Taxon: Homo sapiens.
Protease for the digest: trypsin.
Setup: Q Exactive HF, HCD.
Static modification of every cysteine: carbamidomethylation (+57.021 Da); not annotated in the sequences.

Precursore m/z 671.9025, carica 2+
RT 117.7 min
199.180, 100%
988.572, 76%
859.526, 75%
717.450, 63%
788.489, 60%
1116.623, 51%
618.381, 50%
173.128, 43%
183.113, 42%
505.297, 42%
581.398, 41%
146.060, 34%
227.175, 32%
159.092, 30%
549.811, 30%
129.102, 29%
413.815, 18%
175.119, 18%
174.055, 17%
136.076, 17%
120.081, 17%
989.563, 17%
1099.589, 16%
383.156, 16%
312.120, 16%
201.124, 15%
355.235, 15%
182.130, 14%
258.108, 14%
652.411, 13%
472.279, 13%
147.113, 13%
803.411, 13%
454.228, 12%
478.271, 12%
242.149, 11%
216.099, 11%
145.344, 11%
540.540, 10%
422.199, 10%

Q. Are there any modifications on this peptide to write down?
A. No, none to report.

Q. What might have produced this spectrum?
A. LIQEAAVLTSAVK
Certainty: very strong, 99%

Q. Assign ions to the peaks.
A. 129.102 is y1-H2O; 147.113 is y1; 199.180 is a2; 227.175 is b2; 242.149 is internal IQ; 258.108 is internal QE; 355.235 is b3; 505.297 is y5; 549.811 is y11-H2O++; 618.381 is y6; 717.450 is y7; 788.489 is y8; 859.526 is y9; 988.572 is y10; 1099.589 is y11-NH3; 1116.623 is y11

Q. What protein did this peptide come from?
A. Metastasis-associated in colon cancer protein 1 (MACC1, Q6ZN28), residues 733 to 745.

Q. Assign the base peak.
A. m/z 199.180 represents a2, namely the first 2 residues (LI), charge 1+, minus CO.